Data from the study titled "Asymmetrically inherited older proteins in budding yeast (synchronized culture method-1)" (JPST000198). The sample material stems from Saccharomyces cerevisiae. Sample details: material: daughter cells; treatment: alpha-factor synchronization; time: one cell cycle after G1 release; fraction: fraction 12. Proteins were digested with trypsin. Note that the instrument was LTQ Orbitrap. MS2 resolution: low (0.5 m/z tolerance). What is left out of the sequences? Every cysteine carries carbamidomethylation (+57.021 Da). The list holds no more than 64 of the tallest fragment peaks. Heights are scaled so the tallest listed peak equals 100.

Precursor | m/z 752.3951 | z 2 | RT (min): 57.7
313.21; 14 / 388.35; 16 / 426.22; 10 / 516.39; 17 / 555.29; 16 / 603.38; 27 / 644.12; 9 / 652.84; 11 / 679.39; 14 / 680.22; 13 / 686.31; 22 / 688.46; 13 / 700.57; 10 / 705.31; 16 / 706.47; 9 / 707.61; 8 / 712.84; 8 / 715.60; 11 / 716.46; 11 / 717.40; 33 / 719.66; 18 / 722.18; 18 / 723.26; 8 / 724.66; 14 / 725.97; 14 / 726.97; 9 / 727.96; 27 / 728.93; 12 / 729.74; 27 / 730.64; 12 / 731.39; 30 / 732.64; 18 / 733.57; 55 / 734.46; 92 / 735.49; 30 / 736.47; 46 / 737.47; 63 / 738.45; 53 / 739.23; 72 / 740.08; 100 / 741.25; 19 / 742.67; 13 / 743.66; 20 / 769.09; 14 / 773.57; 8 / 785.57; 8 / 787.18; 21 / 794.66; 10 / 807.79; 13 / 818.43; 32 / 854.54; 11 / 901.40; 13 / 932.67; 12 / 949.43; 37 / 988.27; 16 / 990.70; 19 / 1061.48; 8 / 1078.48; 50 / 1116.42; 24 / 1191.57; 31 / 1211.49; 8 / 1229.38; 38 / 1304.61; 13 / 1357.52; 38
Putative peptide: AQIIEMTNSQIQK
Estimated confidence: firm
PTMs: none
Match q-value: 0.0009
Stretches of unproven order: A1-Q2
Ions assigned:
388.35  y3
516.39  y4
603.38  y5
717.40  y6
818.43  y7
949.43  y8
1078.48  y9
1191.57  y10
1304.61  y11
652.84  y11^2+
313.21  b3
426.22  b4
555.29  b5
686.31  b6
787.18  b7
901.40  b8
988.27  b9
1116.42  b10
1229.38  b11
1357.52  b12
1061.48  y9-17
1211.49  b11-18
743.66  p-18^2+